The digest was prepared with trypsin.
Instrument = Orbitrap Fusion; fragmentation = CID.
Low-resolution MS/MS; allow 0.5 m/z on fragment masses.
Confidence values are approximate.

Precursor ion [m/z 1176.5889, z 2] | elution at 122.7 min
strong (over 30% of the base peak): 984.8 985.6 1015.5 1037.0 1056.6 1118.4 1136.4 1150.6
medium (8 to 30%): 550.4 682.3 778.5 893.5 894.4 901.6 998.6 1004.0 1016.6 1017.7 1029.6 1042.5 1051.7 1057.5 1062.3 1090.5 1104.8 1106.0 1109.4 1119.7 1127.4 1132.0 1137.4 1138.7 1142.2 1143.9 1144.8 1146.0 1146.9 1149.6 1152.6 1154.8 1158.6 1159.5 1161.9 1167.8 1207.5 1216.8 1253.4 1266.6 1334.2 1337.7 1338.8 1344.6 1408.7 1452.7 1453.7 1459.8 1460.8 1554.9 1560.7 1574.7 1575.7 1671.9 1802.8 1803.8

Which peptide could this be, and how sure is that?
(tmtpro)-TFEFADAEEDDEVK(tmtpro)V
Estimated probability: 0.99

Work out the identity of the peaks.
1118.4 b14++; 1015.5 b6; 1337.7 y9; 1016.6 b6 isotope; 1338.8 y9 isotope; 1575.7 b11 isotope; 893.5 y5; 1574.7 b11; 1803.8 b13 isotope; 550.4 y2; 682.3 b3; 1802.8 b13; 1167.8 precursor-H2O++; 778.5 y4; 1452.7 y10; 1453.7 y10 isotope; 1266.6 y8; 1344.6 b9; 894.4 y5 isotope; 1459.8 b10

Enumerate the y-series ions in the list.
y2, y4, y5, y8, y9 and y10.